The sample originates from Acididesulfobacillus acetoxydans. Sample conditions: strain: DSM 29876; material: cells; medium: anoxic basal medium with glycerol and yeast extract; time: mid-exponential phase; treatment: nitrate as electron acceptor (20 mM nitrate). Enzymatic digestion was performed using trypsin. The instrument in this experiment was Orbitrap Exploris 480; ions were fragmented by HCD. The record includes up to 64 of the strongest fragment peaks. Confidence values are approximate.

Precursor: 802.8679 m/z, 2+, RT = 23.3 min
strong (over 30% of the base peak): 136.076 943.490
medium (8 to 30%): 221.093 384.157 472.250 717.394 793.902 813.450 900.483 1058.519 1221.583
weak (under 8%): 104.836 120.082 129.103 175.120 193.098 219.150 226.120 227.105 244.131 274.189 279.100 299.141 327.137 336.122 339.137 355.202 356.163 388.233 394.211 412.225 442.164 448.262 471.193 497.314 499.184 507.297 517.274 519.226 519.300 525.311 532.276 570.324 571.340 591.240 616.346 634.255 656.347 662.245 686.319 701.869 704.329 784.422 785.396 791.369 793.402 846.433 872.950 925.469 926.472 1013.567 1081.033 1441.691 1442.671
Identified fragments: 943.49 is y8; 136.08 is Y immonium; 1058.52 is y9; 384.16 is b3; 1221.58 is y10; 221.09 is b2; 717.39 is y6; 472.25 is y8²⁺; 442.16 is internal YYD; 662.25 is b5; 299.14 is internal YY-CO; 517.27 is y4; 499.18 is internal GYYD; 175.12 is y1; 846.43 is y7; 616.35 is y5; 193.10 is a2; 274.19 is y2; 279.10 is internal YD; 388.23 is y3; 634.26 is a5; 926.47 is y8-NH3; 327.14 is internal YY; 356.16 is a3; 227.11 is internal PE
Candidates:
- YGYYDPETVENVR 99%
Elemental formula: C72H101N17O25; Theoretical neutral mass: 1603.7155 Da; Precursor mass error: +3.6 ppm; Intensity explained: 70%; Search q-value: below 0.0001; Measured neutral mass: 1603.721 Da; Stretches of unproven order: Y1-G2